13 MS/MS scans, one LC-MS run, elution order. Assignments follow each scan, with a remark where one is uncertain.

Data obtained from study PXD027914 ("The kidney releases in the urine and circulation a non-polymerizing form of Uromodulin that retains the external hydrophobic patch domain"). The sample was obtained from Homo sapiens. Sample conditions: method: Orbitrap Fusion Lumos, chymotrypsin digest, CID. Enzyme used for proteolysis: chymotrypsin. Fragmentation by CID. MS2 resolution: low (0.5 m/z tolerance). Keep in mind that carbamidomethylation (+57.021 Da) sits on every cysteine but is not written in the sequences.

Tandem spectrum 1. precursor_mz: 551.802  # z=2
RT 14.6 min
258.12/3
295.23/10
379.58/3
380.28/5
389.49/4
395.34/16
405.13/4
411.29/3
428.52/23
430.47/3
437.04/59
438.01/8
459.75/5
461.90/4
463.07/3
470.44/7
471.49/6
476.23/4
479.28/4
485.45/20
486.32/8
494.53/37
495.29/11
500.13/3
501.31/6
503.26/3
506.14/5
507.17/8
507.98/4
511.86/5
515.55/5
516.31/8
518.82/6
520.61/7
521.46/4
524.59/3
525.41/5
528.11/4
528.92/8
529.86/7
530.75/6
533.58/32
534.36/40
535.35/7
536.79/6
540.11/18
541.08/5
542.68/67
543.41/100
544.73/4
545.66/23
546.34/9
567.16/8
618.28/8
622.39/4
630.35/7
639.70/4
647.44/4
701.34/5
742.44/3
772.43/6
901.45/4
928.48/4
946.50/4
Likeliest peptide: ALEAASTRQR
Chance of being right: 0.99
Mods: none
Peak labels:
* 542.68 = prec-H2O++
* 395.34 = y7++
* 516.31 = y9++
* 630.35 = y5-NH3
* 701.34 = y6-NH3
* 525.41 = b6-H2O
* 901.45 = y8-NH3
* 647.44 = y5
* 928.48 = b9

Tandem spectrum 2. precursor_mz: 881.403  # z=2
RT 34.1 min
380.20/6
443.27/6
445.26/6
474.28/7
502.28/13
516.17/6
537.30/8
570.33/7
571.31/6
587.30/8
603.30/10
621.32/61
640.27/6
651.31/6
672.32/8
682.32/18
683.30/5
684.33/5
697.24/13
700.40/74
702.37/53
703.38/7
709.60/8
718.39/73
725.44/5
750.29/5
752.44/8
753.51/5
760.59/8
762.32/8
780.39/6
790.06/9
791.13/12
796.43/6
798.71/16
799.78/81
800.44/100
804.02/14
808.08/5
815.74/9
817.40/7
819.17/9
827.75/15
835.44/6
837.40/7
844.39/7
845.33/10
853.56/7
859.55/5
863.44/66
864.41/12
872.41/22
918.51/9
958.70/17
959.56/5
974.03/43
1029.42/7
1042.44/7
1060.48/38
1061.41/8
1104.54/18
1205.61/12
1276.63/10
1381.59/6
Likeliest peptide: IGAEN(deam)ATGETDPSHSKF
Chance of being right: 0.95
Mods: deamidation on N5
Peak labels:
* 702.37 = y6
* 1060.48 = b11
* 872.41 = prec-H2O++
* 1104.54 = y10
* 1205.61 = y11
* 603.30 = y11++
* 1276.63 = y12
* 918.51 = y8
* 587.30 = y5-H2O
* 1061.41 = b11 iso1
* 1042.44 = b11-H2O
* 1029.42 = y9-H2O
* 844.39 = b9
* 817.40 = y7
* 703.38 = y6 iso1
* 640.27 = b7-H2O
* 796.43 = y15++
* 1381.59 = b14

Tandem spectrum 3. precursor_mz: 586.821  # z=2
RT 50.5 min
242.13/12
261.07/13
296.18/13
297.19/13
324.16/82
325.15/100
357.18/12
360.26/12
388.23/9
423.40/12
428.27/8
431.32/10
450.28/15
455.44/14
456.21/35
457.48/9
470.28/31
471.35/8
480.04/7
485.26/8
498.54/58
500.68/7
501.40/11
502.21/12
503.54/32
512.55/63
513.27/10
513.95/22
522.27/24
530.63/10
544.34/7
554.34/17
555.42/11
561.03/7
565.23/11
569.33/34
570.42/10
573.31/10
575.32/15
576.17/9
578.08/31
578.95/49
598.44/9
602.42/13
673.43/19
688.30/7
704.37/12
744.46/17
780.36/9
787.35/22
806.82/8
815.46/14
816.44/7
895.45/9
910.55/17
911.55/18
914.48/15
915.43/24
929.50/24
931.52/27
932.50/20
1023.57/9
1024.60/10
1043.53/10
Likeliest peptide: IQDLKPNTIM
Chance of being right: 0.99
Mods: none
Peak labels:
* 512.55 = b9++
* 578.08 = prec-H2O++
* 470.28 = b4
* 931.52 = y8
* 932.50 = y8 iso1
* 910.55 = b8
* 914.48 = y8-NH3
* 575.32 = y5
* 242.13 = b2
* 357.18 = b3
* 598.44 = b5
* 1023.57 = b9
* 471.35 = b4 iso1

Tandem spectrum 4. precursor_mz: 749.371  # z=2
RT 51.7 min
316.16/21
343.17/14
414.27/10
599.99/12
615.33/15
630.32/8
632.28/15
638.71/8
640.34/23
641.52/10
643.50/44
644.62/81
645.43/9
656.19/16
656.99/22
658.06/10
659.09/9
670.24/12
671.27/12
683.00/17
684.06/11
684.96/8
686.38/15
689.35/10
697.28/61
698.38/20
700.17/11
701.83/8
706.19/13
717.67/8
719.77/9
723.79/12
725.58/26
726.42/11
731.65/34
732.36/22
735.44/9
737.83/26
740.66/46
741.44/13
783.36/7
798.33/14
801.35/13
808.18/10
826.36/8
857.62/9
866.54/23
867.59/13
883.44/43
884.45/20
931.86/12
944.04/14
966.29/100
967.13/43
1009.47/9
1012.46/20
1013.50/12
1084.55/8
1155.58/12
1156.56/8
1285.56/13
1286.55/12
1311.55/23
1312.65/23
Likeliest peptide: VISWEGEGPEARPA
Chance of being right: 0.99
Mods: none
Peak labels:
* 697.28 = y7
* 740.66 = prec-H2O++
* 643.50 = y12++
* 883.44 = y9
* 1311.55 = b12
* 640.34 = y6
* 1312.65 = b12 iso1
* 1012.46 = y10
* 884.45 = y9 iso1
* 698.38 = y7 iso1
* 615.33 = b5
* 343.17 = y3
* 801.35 = b7
* 1285.56 = y12
* 1013.50 = y10 iso1
* 1286.55 = y12 iso1
* 1155.58 = b11
* 599.99 = y11++
* 641.52 = y6 iso1
* 414.27 = y4
* 826.36 = y8
* 1156.56 = b11 iso1
* 1084.55 = b10
* 783.36 = b7-H2O

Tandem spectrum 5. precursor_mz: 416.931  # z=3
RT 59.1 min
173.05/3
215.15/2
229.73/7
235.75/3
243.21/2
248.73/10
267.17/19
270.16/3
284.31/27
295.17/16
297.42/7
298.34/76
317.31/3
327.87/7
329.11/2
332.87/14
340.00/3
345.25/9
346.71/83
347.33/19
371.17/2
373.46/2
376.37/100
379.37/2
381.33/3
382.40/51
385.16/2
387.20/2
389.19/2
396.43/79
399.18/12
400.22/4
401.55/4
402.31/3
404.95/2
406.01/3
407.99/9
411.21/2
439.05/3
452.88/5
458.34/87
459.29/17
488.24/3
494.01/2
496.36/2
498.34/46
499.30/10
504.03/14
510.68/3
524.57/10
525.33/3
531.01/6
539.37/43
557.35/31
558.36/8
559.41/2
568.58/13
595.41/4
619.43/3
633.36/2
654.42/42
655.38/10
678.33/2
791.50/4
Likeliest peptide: LERVPPVIRGL
Chance of being right: 0.99
Mods: none
Peak labels:
* 376.37 = y7++
* 458.34 = y4
* 346.71 = b6++
* 396.43 = b7++
* 298.34 = b5++
* 498.34 = b4
* 654.42 = y6
* 557.35 = y5
* 459.29 = y4 iso1
* 504.03 = y9++
* 568.58 = y10++
* 399.18 = b3
* 655.38 = y6 iso1
* 499.30 = b4 iso1
* 345.25 = y3
* 558.36 = y5 iso1
* 327.87 = y6++
* 531.01 = b9++
* 452.88 = b8++
* 791.50 = b7
* 400.22 = b3 iso1
* 595.41 = b5
* 381.33 = b3-H2O
* 243.21 = b2

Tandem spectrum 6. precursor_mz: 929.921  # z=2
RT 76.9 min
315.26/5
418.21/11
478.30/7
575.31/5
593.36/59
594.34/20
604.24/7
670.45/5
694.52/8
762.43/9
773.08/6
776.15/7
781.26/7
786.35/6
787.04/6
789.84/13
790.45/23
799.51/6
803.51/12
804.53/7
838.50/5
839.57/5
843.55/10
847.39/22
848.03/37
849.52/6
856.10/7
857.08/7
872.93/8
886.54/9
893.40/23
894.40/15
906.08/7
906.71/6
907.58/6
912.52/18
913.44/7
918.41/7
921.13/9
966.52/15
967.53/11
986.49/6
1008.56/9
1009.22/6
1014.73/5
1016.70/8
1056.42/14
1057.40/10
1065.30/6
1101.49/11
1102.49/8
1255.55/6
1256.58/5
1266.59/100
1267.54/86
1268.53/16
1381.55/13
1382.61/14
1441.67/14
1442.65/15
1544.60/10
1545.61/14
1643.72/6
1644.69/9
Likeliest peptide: SKVYDPLYCESVHN(deam)F
Chance of being right: 0.95
Mods: deamidation on N14
Peak labels:
* 1266.59 = y10
* 1267.54 = y10 iso1
* 593.36 = b5
* 893.40 = y7
* 847.39 = b14++
* 594.34 = b5 iso1
* 1442.65 = b12 iso1
* 966.52 = b8
* 894.40 = y7 iso1
* 1056.42 = y8
* 1382.61 = y11 iso1
* 1441.67 = b12
* 789.84 = b13++
* 1381.55 = y11
* 803.51 = b7
* 418.21 = y3
* 967.53 = b8 iso1
* 1057.40 = y8 iso1
* 1544.60 = y12
* 921.13 = prec-H2O++
* 886.54 = y14++
* 804.53 = b7 iso1
* 478.30 = b4
* 604.24 = y5
* 1255.55 = b10
* 1643.72 = y13
* 773.08 = y12++
* 786.35 = b7-NH3
* 1256.58 = b10 iso1
* 315.26 = b3
* 575.31 = b5-H2O

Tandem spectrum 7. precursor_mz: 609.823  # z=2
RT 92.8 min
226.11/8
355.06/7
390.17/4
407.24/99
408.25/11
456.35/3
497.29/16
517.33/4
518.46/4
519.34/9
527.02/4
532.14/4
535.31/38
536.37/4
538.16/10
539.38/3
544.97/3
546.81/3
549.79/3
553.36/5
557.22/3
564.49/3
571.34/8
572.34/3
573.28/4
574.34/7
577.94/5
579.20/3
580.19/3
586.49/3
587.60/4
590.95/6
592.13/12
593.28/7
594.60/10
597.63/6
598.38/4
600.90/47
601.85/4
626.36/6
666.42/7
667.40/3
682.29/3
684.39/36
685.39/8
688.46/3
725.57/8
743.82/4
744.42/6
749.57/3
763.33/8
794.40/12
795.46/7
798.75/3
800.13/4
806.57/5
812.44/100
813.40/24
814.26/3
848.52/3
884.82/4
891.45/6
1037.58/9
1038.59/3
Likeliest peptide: TIIQN(deam)LQPQY
Chance of being right: 0.98
Mods: deamidation on N5
Peak labels:
* 812.44 = b7
* 407.24 = y3
* 600.90 = prec-H2O++
* 535.31 = y4
* 684.39 = b6
* 813.40 = b7 iso1
* 794.40 = b7-H2O
* 408.25 = y3 iso1
* 1037.58 = b9
* 685.39 = b6 iso1
* 571.34 = b5
* 763.33 = y6
* 666.42 = b6-H2O
* 553.36 = b5-H2O
* 536.37 = y4 iso1
* 517.33 = y4-H2O
* 390.17 = y3-NH3
* 1038.59 = b9 iso1
* 456.35 = b4
* 572.34 = b5 iso1

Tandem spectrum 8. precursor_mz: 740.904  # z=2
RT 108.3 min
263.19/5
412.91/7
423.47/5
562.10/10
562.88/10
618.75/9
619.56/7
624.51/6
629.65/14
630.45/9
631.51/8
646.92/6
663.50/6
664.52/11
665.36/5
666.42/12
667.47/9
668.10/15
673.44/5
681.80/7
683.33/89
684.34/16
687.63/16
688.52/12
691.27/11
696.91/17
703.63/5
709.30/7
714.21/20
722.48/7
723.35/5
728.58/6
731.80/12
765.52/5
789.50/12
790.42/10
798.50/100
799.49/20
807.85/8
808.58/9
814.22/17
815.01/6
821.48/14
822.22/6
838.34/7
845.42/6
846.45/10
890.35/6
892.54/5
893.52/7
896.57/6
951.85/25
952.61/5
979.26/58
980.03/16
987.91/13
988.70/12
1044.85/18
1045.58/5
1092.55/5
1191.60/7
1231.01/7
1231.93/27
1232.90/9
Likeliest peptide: VSADPNVPNVVVTGL
Chance of being right: 0.60
Peak labels:
* 798.50 = y8
* 683.33 = b7
* 799.49 = y8 iso1
* 684.34 = b7 iso1
* 666.42 = b7-NH3
* 731.80 = prec-H2O++
* 1191.60 = b12
* 1092.55 = b11

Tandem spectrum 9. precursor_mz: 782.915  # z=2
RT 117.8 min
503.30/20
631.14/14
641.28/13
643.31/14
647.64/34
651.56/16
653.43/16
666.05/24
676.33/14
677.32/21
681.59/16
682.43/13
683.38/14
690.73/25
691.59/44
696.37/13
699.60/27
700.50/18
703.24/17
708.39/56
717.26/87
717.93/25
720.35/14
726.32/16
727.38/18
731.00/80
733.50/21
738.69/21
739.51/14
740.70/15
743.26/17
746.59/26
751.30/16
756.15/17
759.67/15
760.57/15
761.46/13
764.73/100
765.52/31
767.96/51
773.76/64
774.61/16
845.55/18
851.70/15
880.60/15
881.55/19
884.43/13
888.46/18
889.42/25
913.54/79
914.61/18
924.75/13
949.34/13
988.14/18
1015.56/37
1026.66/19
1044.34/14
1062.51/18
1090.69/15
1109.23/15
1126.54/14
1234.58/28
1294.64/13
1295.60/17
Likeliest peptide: SFSDLGLNN(deam)ITAKAL
Chance of being right: 0.90
Also possible: SFSDLGLN(deam)NITAKAL (0.10)
These differ only in where the modification sits.
Mods: deamidation on N9
Peak labels (best match):
* 717.26 = b14++
* 773.76 = prec-H2O++
* 1015.56 = y10
* 1234.58 = b12
* 666.05 = y13++
* 503.30 = y5
* 845.55 = y8
* 1062.51 = b10
* 720.35 = b7
* 949.34 = b9

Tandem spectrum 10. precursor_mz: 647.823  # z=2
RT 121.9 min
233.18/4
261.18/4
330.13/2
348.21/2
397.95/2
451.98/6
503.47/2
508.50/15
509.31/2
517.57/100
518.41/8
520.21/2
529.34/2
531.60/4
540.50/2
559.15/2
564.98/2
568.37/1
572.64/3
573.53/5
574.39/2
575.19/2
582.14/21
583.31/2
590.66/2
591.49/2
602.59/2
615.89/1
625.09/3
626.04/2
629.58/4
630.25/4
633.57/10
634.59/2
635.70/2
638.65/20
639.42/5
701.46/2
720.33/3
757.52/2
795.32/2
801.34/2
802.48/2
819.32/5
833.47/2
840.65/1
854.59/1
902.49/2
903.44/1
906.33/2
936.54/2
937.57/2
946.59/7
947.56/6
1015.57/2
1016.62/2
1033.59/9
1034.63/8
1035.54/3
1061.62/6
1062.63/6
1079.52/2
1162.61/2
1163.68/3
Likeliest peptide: SQDMLSIMEKL
Chance of being right: 0.99
Mods: none
Peak labels:
* 638.65 = prec-H2O++
* 633.57 = y5
* 946.59 = y8-H2O
* 1061.62 = y9-H2O
* 720.33 = y6
* 1163.68 = b10
* 1079.52 = y9
* 520.21 = y4
* 833.47 = y7
* 634.59 = y5 iso1

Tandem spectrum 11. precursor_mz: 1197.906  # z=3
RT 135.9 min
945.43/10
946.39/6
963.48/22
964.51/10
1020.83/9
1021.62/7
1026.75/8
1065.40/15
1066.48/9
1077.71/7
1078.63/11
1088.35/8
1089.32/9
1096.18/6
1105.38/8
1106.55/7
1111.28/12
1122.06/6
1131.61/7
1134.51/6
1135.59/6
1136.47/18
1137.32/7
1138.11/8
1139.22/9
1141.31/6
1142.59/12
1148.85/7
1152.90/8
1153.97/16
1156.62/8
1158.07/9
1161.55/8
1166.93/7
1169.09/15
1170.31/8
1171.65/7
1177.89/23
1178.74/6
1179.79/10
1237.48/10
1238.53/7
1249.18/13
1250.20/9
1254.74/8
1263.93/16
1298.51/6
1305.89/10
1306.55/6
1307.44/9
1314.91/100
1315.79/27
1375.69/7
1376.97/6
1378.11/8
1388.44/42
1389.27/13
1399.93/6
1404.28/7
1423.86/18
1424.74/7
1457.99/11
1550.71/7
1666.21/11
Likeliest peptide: TQSVTEVAFPENNKPGEVIAEITASDADSGSNAEL via the M+1 peak
Chance of being right: 0.85
Mods: none
Peak labels:
* 1314.91 = y26++
* 1388.44 = y27++
* 1177.89 = b22++
* 963.48 = b9
* 1423.86 = y28++
* 1136.47 = y12
* 1263.93 = b24++
* 1065.40 = y11
* 1666.21 = b33++
* 1457.99 = b28++
* 1237.48 = y13
* 945.43 = b9-H2O
* 1066.48 = y11 iso1
* 1307.44 = b25++
* 1254.74 = b24-H2O++
* 1550.71 = y16
* 1238.53 = y13 iso1
* 1137.32 = y12 iso1

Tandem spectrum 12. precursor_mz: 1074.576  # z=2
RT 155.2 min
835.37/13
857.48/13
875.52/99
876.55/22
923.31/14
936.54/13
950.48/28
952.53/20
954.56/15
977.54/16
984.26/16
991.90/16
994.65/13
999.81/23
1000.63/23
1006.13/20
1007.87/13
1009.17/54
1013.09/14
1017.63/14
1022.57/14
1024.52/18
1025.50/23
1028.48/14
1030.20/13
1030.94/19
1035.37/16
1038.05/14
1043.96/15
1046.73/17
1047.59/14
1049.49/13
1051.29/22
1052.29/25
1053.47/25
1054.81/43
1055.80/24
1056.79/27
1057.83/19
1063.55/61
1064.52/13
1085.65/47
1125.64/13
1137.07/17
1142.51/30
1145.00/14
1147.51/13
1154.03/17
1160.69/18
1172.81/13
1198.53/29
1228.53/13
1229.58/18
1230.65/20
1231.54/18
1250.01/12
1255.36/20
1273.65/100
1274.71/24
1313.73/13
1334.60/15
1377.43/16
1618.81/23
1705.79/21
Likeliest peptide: IYKN(deam)VSEDLPLPTFSPTLL
Chance of being right: 0.95
Mods: deamidation on N4
Peak labels:
* 1273.65 = b11
* 875.52 = y8
* 1063.55 = b9
* 1009.17 = b18++ or y18-H2O++
* 1085.65 = y10
* 1142.51 = b10-H2O
* 950.48 = b8
* 1274.71 = b11 iso1
* 1618.81 = b14
* 876.55 = y8 iso1
* 1705.79 = b15
* 1160.69 = b10
* 835.37 = b7
* 1064.52 = b9 iso1
* 1313.73 = y12
* 857.48 = y8-H2O
* 936.54 = y17++

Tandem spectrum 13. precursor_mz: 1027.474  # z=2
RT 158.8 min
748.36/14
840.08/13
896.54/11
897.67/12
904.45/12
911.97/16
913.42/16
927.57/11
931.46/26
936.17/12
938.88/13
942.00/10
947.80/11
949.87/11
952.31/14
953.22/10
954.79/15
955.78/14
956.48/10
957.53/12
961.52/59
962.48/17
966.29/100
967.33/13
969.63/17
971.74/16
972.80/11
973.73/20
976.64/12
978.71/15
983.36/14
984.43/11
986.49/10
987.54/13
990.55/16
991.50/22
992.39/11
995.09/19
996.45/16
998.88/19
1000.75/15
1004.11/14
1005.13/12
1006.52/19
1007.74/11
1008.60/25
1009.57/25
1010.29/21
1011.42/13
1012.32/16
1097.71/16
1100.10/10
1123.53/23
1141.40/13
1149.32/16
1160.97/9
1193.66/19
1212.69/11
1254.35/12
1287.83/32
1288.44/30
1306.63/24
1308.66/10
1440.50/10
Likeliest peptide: TALASAVDAMDFINDATDVN
Chance of being right: 0.90
Mods: none
Peak labels:
* 931.46 = b10
* 1008.60 = y9
* 1306.63 = b13
* 1123.53 = y10
* 991.50 = y9-NH3
* 1193.66 = b12
* 748.36 = y7
* 992.39 = y9-NH3 iso1